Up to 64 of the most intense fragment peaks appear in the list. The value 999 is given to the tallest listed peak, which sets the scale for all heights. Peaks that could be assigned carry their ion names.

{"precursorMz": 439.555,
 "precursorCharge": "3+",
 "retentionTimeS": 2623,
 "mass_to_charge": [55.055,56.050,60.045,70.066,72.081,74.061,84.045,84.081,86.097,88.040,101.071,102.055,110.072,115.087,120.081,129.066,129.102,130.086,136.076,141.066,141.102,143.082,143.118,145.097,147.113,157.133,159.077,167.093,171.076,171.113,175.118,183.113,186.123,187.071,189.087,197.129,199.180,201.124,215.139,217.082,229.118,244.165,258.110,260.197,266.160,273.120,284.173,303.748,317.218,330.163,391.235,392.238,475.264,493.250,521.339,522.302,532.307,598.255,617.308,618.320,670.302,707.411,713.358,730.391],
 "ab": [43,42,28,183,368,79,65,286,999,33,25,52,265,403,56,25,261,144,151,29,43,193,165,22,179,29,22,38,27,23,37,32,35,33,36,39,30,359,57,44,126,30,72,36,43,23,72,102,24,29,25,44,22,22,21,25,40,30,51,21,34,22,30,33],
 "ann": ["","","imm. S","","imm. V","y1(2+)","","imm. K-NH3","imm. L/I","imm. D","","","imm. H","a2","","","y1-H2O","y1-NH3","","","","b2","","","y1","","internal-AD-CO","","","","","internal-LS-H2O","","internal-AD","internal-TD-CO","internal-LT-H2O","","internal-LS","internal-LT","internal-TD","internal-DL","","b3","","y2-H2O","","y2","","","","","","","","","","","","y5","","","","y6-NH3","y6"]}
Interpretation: AADLTDLSM(ox)VHK (high, 99%)
Elemental formula: C55H93N15O20S
Explained intensity: 72%
Bonds covered: 6 of 11
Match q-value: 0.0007
Observed mass: 1315.643 Da

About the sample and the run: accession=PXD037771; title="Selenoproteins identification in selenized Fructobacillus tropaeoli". Sampled organism(s): Fructobacillus tropaeoli. Sample conditions: strain: CRL 2034; material: cell-free extract; medium: MRSf; time: 24 h growth; extract: size-exclusion chromatography selenium peak fraction, trypsin digest. Proteins were digested with trypsin. Run on Q Exactive HF, fragmented with HCD.